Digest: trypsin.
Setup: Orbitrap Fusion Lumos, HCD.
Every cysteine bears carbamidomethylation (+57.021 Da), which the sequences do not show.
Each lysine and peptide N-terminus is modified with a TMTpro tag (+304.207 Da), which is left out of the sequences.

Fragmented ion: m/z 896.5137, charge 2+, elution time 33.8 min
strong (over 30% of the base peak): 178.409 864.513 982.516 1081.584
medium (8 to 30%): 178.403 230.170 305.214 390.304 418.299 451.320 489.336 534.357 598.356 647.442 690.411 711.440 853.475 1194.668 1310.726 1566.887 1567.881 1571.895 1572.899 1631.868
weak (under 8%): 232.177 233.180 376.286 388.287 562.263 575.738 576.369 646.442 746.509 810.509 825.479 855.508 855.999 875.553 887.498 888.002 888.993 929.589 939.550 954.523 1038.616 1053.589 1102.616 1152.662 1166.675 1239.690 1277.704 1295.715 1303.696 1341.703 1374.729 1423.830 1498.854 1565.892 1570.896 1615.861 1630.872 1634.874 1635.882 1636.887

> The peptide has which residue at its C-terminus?
Residue: lysine (K).

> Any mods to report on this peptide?
Yes, this peptide carries oxidation on M9.

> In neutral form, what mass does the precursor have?
1791.013 Da, obtained as 2 × (m/z − 1.00728).

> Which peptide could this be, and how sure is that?
LASNYEVIM[+15.9949]K (99%)

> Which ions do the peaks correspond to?
cleaved tag at 305.214; a1 at 390.304; b1 at 418.299; y1 at 451.320; b2 at 489.336; y2-CH4SO at 534.357; b3 at 576.369; y2 at 598.356; y3-CH4SO at 647.442; b4 at 690.411; y3 at 711.440; y4-CH4SO at 746.509; y4 at 810.509; a5 at 825.479; b5 at 853.475; parent-CH4SO++ at 864.513; y5-CH4SO at 875.553; parent-NH3++ at 888.002; y5 at 939.550; a6 at 954.523; b6 at 982.516; y6-CH4SO at 1038.616; a7 at 1053.589; b7 at 1081.584; y6 at 1102.616; y7-CH4SO at 1152.662; a8 at 1166.675; b8 at 1194.668; y8-CH4SO at 1239.690; b9-CH4SO at 1277.704; y8 at 1303.696; y9-CH4SO at 1310.726; b9 at 1341.703; y9 at 1374.729

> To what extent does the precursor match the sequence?
Error +1.7 ppm vs. calculated m/z 896.5122.